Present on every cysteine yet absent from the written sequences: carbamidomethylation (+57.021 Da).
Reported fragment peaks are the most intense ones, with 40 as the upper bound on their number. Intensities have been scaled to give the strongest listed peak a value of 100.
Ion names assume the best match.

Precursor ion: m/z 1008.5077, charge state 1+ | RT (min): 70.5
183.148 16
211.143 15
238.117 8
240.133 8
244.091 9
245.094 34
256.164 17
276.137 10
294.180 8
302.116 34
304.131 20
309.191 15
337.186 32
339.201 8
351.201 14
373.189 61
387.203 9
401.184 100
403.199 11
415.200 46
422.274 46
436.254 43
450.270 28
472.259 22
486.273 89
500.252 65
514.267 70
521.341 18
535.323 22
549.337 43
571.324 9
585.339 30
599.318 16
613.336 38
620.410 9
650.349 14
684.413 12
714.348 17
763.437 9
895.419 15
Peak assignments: [(895.419, "y8"), (211.143, "b2 +LP"), (415.200, "b4 +M[+15.9949]G"), (514.267, "b5 +V"), (613.336, "b6 +V"), (294.180, "b3-CH4SO"), (351.201, "b4-CH4SO"), (450.270, "b5-CH4SO"), (549.337, "b6-CH4SO"), (763.437, "b8-CH4SO"), (183.148, "a2"), (387.203, "a4"), (486.273, "a5"), (585.339, "a6")]
Candidates, best first:
* LPM[+15.9949]GVVVDY (confidence 0.99)
Modifications: oxidation on M3 | Calculated monoisotopic mass: 1007.4998 Da | Intensity explained: 39% | Bonds covered: 5 of 8 | Protein: Nuclear pore complex protein Nup214 (NUP214, P35658) | Observed mass: 1007.500 Da | Order taken from the database: M3-G4, V7-Y9

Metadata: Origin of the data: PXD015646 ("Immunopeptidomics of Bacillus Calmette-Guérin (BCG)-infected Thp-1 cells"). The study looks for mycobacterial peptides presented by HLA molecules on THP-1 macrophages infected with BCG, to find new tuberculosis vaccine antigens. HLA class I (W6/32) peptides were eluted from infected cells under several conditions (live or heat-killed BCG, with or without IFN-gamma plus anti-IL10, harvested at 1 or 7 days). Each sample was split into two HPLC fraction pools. The sample: organism: Homo sapiens infected with Mycobacterium bovis BCG; strain: THP-1; material: macrophage-like cells (PMA-differentiated); treatment: infection with BCG-GFP; extract: HLA class I-bound peptides (W6/32 immunoprecipitation); fraction: pooled odd HPLC fractions. The peptides were not produced by a protease digestion step. Acquisition instrument: Orbitrap Fusion Lumos.